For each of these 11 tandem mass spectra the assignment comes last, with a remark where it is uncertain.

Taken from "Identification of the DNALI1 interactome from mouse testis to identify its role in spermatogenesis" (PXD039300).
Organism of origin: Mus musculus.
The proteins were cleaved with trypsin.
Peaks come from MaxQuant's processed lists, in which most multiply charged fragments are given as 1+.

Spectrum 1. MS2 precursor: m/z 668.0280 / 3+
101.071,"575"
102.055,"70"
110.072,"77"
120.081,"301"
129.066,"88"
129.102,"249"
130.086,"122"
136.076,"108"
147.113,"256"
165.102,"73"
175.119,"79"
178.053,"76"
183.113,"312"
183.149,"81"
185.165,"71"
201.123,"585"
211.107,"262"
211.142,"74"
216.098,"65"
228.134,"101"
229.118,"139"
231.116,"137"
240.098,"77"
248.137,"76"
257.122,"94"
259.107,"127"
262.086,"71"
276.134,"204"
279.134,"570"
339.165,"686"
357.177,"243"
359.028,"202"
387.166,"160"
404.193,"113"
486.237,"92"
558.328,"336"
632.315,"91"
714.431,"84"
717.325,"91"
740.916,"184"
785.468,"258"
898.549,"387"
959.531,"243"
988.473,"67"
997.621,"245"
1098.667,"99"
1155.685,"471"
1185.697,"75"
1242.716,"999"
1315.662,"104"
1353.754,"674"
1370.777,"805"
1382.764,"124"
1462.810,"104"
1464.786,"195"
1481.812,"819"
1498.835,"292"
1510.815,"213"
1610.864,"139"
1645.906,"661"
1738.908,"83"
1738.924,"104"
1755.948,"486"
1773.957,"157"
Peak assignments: 147.113 -> y1 | 558.328 -> y6 | 714.431 -> y7 | 785.468 -> y8 | 898.549 -> y9 | 997.621 -> y10 | 1098.667 -> y11 | 1155.685 -> y12 | 1242.716 -> y13 | 1370.777 -> y14 | 1498.835 -> y15 | 1645.906 -> y16 | 1773.957 -> y17 | 229.118 -> b2 | 357.177 -> b3 | 632.315 -> b5 | 129.102 -> y1-H2O | 130.086 -> y1-NH3 | 1353.754 -> y14-NH3 | 1481.812 -> y15-NH3 | 740.916 -> y15-H2O^2 | 1755.948 -> y17-H2O | 211.107 -> b2-H2O | 339.165 -> b3-H2O | 486.237 -> b4-H2O | 1738.908 -> b17-H2O | 102.055 -> a1 | 201.123 -> a2 | 129.066 -> internal GA | 216.098 -> internal QS | 228.134 -> internal VQ | 257.122 -> internal QQ | 276.134 -> internal QF | 404.193 -> internal QFQ | 101.071 -> Imm-Q | 120.081 -> Imm-F
Peptide matches:
1) EVQFQQSGTVLARPGASVK 0.75

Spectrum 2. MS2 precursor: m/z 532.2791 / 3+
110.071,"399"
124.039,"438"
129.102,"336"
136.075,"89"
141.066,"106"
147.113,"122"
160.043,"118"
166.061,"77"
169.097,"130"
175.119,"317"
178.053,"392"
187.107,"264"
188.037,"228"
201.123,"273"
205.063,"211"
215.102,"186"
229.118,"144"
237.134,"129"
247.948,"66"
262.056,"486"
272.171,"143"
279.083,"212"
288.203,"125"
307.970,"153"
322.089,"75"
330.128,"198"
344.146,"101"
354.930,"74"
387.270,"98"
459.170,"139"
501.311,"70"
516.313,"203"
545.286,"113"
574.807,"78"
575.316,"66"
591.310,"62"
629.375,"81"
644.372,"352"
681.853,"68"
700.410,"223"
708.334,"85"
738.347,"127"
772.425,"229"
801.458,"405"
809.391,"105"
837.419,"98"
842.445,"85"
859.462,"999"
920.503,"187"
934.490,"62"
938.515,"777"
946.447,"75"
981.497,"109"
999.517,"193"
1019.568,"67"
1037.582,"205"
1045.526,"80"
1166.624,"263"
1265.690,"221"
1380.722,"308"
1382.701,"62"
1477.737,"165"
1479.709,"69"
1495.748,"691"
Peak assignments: 175.119 -> y1 | 272.171 -> y2 | 501.311 -> y4 | 629.375 -> y5 | 700.410 -> y6 | 801.458 -> y7 | 938.515 -> y8 | 1037.582 -> y9 | 1166.624 -> y10 | 1265.690 -> y11 | 1380.722 -> y12 | 1495.748 -> y13 | 215.102 -> b2 | 330.128 -> b3 | 920.503 -> y8-H2O | 1019.568 -> y9-H2O | 574.807 -> y10-H2O^2 | 681.853 -> y12-H2O^2 | 1477.737 -> y13-H2O | 187.107 -> a2 | 201.123 -> internal VE-CO | 229.118 -> internal VE | 237.134 -> internal VH | 344.146 -> internal DVE | 459.170 -> internal DDVE | 110.071 -> Imm-H
Peptide matches:
1) VDDVEVHTAQTKPR 0.99

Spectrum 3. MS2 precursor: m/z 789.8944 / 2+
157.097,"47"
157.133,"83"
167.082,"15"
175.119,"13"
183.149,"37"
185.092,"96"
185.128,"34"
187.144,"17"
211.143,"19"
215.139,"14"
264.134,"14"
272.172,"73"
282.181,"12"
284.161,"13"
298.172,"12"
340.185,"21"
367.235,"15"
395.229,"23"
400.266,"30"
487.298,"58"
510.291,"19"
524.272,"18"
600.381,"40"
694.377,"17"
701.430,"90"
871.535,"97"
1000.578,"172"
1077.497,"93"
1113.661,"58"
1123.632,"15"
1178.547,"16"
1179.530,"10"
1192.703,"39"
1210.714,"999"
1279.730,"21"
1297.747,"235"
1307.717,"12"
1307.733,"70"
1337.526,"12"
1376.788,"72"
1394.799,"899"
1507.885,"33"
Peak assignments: 175.119 -> y1 | 1077.497 -> y10 | 1178.547 -> y11 | 215.139 -> b2 | 284.161 -> b3-H2O | 187.144 -> a2
Peptide matches:
1) TLSVTPGDSVSLSC(+57.02)R 0.55

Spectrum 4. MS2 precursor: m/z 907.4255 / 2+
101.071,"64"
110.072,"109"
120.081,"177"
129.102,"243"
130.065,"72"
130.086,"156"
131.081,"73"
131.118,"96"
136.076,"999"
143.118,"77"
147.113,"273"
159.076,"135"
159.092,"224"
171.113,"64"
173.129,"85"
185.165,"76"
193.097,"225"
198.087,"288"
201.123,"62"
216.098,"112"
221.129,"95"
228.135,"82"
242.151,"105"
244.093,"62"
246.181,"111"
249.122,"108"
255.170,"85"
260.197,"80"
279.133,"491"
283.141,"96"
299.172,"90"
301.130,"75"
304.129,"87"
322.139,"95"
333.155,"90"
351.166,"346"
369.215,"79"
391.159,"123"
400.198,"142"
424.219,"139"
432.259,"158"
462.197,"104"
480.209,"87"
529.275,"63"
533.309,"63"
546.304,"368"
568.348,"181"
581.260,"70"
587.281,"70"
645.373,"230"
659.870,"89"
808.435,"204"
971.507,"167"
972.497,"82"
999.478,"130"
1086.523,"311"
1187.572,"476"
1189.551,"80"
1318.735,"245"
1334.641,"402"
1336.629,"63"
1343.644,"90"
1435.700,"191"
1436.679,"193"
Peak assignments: 147.113 -> y1 | 246.181 -> y2 | 432.259 -> y3 | 546.304 -> y4 | 645.373 -> y5 | 808.435 -> y6 | 971.507 -> y7 | 1086.523 -> y8 | 1187.572 -> y9 | 1334.641 -> y10 | 1435.700 -> y11 | 159.076 -> b2 | 216.098 -> b3 | 480.209 -> b5 | 129.102 -> y1-H2O | 130.086 -> y1-NH3 | 529.275 -> y4-NH3 | 198.087 -> b3-H2O | 462.197 -> b5-H2O | 131.081 -> a2 | 221.129 -> internal TF-CO | 249.122 -> internal TF | 301.130 -> internal NW | 304.129 -> internal GYT-H2O | 322.139 -> internal GYT | 400.198 -> internal VNW | 120.081 -> Imm-F | 136.076 -> Imm-Y | 159.092 -> Imm-W
Peptide matches:
1) ASGYTFTDYYVNWVK 0.75

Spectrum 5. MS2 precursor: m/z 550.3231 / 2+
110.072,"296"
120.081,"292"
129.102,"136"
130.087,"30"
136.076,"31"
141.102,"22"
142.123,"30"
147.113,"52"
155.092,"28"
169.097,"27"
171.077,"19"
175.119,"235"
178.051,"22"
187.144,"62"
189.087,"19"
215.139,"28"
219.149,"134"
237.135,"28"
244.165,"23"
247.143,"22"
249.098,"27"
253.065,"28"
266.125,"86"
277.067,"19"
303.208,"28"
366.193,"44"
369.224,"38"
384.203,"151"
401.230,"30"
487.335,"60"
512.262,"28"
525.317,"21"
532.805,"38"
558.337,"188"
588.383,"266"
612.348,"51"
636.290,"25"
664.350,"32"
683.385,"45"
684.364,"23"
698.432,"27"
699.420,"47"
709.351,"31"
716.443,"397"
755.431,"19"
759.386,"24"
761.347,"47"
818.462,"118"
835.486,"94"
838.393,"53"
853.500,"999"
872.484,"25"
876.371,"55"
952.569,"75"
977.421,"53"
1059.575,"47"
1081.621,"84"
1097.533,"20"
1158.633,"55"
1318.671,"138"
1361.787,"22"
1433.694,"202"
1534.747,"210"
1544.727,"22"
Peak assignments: 175.119 -> y1 | 487.335 -> y4 | 588.383 -> y5 | 716.443 -> y6 | 853.500 -> y7 | 952.569 -> y8 | 247.143 -> b2 | 384.203 -> b3 | 512.262 -> b4 | 698.432 -> y6-H2O | 699.420 -> y6-NH3 | 835.486 -> y7-H2O | 366.193 -> b3-H2O | 219.149 -> a2 | 237.135 -> internal VH | 266.125 -> internal HQ | 110.072 -> Imm-H | 120.081 -> Imm-F
Peptide matches:
1) FVHQTAIKR 0.99

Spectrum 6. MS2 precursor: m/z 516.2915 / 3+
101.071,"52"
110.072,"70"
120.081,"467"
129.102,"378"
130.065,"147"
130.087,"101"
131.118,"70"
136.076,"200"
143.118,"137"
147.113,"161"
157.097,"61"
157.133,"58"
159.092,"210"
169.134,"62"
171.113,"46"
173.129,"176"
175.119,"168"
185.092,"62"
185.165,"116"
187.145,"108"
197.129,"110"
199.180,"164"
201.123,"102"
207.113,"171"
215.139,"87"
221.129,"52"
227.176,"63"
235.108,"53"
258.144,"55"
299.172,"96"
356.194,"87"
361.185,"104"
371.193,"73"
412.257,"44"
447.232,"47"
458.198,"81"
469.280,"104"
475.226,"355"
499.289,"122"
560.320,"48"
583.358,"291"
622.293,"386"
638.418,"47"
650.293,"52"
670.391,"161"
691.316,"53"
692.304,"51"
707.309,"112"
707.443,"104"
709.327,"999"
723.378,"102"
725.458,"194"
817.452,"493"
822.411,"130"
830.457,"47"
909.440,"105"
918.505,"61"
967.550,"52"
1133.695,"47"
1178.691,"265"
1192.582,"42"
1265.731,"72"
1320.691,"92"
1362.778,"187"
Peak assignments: 175.119 -> y1 | 361.185 -> y3 | 475.226 -> y4 | 622.293 -> y5 | 709.327 -> y6 | 822.411 -> y7 | 909.440 -> y8 | 1192.582 -> y11 | 1320.691 -> y12 | 227.176 -> b2 | 638.418 -> b6 | 725.458 -> b7 | 458.198 -> y4-NH3 | 691.316 -> y6-H2O | 692.304 -> y6-NH3 | 169.134 -> b3-H2O^2 | 707.443 -> b7-H2O | 199.180 -> a2 | 157.097 -> internal PS-CO | 173.129 -> internal SI-CO | 185.092 -> internal PS | 201.123 -> internal SI | 207.113 -> internal SF-CO | 235.108 -> internal SF | 371.193 -> internal PSVS | 412.257 -> internal KPSV | 120.081 -> Imm-F
Peptide matches:
1) LIKPSVSISFNGER 0.99

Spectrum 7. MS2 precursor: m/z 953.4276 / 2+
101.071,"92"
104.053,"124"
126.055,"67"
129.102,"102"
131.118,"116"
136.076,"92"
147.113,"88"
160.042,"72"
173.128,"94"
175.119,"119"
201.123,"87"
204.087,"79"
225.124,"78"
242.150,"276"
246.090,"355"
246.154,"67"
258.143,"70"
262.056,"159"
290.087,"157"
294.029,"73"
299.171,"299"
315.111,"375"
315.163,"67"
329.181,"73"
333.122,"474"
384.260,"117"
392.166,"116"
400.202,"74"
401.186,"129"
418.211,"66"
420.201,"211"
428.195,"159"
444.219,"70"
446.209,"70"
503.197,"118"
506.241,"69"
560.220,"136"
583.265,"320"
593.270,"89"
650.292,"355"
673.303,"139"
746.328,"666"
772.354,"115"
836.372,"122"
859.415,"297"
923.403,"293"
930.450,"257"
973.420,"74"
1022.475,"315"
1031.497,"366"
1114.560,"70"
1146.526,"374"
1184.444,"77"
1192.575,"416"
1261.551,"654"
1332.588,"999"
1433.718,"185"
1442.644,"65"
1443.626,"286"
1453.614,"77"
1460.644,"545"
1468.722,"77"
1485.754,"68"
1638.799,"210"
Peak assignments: 175.119 -> y1 | 246.154 -> y2 | 420.201 -> y3 | 583.265 -> y4 | 746.328 -> y5 | 859.415 -> y6 | 930.450 -> y7 | 1031.497 -> y8 | 1146.526 -> y9 | 1261.551 -> y10 | 1332.588 -> y11 | 1460.644 -> y12 | 246.090 -> b2 | 333.122 -> b3 | 446.209 -> b4 | 1442.644 -> y12-H2O | 1443.626 -> y12-NH3 | 315.111 -> b3-H2O | 428.195 -> b4-H2O | 418.211 -> a4 | 173.128 -> internal SL-CO | 201.123 -> internal SL | 242.150 -> internal LQ | 315.163 -> internal NSL | 329.181 -> internal SLQ | 101.071 -> Imm-Q | 104.053 -> Imm-M | 136.076 -> Imm-Y
Peptide matches:
1) MNSLQADDTAIYYC(+71.04)AR 0.90

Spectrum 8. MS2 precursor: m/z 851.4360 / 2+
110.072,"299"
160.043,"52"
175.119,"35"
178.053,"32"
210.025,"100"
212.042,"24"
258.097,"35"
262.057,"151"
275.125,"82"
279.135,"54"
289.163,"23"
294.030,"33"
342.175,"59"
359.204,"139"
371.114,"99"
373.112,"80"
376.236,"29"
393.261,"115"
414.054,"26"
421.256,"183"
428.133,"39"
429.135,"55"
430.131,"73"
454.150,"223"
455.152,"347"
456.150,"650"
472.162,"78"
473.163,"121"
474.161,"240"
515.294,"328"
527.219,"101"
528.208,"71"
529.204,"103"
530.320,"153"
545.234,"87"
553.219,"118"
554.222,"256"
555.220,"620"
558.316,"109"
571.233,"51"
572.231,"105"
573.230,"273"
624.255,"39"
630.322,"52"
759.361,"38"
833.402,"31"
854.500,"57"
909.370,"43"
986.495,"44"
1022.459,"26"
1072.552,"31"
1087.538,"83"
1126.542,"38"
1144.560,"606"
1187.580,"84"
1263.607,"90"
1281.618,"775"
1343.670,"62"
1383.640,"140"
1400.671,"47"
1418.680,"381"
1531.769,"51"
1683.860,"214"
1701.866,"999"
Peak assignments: 175.119 -> y1 | 359.204 -> y3 | 515.294 -> y5 | 630.322 -> y6 | 759.361 -> y7 | 986.495 -> y9 | 1087.538 -> y10 | 1144.560 -> y11 | 1281.618 -> y12 | 1418.680 -> y13 | 1531.769 -> y14 | 421.256 -> b4 | 558.316 -> b5 | 1072.552 -> b10 | 1187.580 -> b11 | 1343.670 -> b13 | 342.175 -> y3-NH3 | 1126.542 -> y11-H2O | 1263.607 -> y12-H2O | 1400.671 -> y13-H2O | 393.261 -> a4 | 530.320 -> a5 | 1701.866 -> prec | 110.072 -> Imm-H
Peptide matches:
1) GLIHHGTNLEDGVPSR 0.75

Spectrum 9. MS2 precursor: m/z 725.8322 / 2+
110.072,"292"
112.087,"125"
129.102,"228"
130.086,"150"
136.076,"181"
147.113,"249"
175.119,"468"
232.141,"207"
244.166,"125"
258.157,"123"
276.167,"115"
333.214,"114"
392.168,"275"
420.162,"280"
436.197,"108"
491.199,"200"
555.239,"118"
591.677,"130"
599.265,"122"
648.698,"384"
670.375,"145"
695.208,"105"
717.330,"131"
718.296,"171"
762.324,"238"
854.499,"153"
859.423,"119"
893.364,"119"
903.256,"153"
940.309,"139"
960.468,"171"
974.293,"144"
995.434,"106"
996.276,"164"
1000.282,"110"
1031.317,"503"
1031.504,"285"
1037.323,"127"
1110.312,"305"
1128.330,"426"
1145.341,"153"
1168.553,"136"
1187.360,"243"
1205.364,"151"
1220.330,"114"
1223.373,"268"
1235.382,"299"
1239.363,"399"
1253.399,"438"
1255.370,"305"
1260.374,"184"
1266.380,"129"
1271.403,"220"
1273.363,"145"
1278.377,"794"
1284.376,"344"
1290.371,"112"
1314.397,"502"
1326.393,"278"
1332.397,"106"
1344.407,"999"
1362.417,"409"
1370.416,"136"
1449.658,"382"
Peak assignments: 147.113 -> y1 | 333.214 -> y3 | 859.423 -> y7 | 960.468 -> y8 | 1031.504 -> y9 | 1168.553 -> y10 | 420.162 -> b4 | 491.199 -> b5 | 129.102 -> y1-H2O | 130.086 -> y1-NH3 | 392.168 -> a4 | 110.072 -> Imm-H | 136.076 -> Imm-Y
Peptide matches:
1) AN(-17.03)NHATYYAESVK 0.35
2) ANN(-17.03)HATYYAESVK 0.35
The fragments leave the site open.

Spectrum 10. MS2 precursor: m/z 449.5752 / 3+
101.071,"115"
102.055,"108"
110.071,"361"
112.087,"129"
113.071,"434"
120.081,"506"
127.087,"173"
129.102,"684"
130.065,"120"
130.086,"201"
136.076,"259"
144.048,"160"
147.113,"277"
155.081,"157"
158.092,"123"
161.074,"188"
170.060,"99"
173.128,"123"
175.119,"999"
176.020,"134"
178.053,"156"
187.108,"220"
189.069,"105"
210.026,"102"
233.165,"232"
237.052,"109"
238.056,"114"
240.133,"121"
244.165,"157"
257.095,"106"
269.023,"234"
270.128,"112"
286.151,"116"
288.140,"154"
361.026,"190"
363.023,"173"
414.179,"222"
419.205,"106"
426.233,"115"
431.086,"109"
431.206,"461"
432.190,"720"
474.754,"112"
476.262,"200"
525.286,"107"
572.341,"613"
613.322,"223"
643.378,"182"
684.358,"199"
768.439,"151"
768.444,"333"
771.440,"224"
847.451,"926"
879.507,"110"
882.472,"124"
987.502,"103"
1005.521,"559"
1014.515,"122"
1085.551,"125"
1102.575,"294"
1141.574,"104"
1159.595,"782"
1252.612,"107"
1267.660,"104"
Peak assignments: 147.113 -> y1 | 572.341 -> y5 | 643.378 -> y6 | 771.440 -> y8 | 1014.515 -> y10 | 1085.551 -> y11 | 129.102 -> y1-H2O | 130.086 -> y1-NH3 | 882.472 -> y9-NH3 | 233.165 -> a2 | 101.071 -> Imm-Q | 102.055 -> Imm-E | 120.081 -> Imm-F
Peptide matches:
1) LFADQGAAPAEKK picked at isotope +1 0.99

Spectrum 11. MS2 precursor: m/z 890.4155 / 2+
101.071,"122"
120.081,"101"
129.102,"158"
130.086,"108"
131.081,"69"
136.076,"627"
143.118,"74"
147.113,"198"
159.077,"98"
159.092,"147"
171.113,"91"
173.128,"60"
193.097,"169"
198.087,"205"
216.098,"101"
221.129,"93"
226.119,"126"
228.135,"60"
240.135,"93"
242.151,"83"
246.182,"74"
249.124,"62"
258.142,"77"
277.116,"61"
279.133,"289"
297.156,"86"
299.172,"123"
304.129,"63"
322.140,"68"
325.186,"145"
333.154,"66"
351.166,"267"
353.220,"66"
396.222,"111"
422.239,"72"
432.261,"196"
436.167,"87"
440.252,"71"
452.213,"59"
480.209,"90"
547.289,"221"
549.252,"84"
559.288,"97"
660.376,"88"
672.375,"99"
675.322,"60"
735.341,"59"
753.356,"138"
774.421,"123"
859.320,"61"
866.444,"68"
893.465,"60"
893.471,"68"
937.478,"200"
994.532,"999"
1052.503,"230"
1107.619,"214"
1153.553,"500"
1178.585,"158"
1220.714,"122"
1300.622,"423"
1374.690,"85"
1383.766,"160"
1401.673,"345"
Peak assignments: 147.113 -> y1 | 246.182 -> y2 | 432.261 -> y3 | 774.421 -> y6 | 937.478 -> y7 | 1052.503 -> y8 | 1153.553 -> y9 | 1300.622 -> y10 | 1401.673 -> y11 | 159.077 -> b2 | 216.098 -> b3 | 480.209 -> b5 | 129.102 -> y1-H2O | 130.086 -> y1-NH3 | 198.087 -> b3-H2O | 131.081 -> a2 | 452.213 -> a5 | 221.129 -> internal TF-CO | 228.135 -> internal IN | 249.124 -> internal TF | 304.129 -> internal GYT-H2O | 322.140 -> internal GYT | 120.081 -> Imm-F | 136.076 -> Imm-Y | 159.092 -> Imm-W
Peptide matches:
1) ASGYTFTS(+27.99)YDINWVK 0.90